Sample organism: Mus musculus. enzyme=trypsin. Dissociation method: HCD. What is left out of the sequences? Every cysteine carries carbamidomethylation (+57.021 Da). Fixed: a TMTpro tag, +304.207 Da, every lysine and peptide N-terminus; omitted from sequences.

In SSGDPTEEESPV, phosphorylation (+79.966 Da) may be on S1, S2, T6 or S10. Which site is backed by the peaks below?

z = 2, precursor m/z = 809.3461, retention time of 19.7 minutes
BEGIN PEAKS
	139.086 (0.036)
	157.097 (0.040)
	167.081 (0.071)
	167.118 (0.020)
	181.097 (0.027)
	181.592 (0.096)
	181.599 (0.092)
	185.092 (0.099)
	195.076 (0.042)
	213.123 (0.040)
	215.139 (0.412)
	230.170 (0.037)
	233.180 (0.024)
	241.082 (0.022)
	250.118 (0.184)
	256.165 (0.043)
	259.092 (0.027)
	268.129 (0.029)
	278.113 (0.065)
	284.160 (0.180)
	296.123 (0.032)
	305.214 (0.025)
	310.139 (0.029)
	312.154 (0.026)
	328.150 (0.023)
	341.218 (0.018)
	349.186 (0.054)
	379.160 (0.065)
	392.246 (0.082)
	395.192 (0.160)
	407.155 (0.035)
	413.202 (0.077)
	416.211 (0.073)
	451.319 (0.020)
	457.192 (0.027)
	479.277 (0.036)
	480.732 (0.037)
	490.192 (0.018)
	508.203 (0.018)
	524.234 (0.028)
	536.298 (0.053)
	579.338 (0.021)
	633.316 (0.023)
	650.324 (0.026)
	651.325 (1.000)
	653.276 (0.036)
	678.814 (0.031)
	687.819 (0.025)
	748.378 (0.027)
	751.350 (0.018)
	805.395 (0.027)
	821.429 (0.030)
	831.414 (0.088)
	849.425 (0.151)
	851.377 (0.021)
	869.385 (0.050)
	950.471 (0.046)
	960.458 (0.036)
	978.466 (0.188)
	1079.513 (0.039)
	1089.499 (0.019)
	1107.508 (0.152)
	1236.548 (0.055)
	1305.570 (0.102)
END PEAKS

The modification is assigned to S10: SSGDPTEEES[Phospho]PV. Placement on S10 fits b6 at 849.425, b7 at 978.466 and b8 at 1107.508; placement on T6 does not. The fragment evidence, b4 at 651.325, b7 at 978.466 and b8 at 1107.508, agrees with S10 but not with S2. Compatible with b4 at 651.325, b7 at 978.466 and b8 at 1107.508: S10. Not compatible: S1.

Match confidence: 99%
Annotation: 651.325 b4, 215.139 y2, 978.466 b7, 284.160 y3-H3PO4, 1107.508 b8, 849.425 b6, 1305.570 b10-H3PO4, 831.414 b6-H2O, 392.246 b1, 413.202 y4-H3PO4, 1236.548 b9, 536.298 b3, 869.385 y8-H3PO4, 950.471 a7, 1079.513 a8, 479.277 b2, 960.458 b7-H2O, 821.429 a6, 310.139 PTE-H2O internal, 748.378 b5, 259.092 EE internal, 457.192 PTEE internal, 305.214 tag ion, 328.150 PTE internal, 633.316 b4-H2O, 241.082 EE-H2O internal, 1089.499 b8-H2O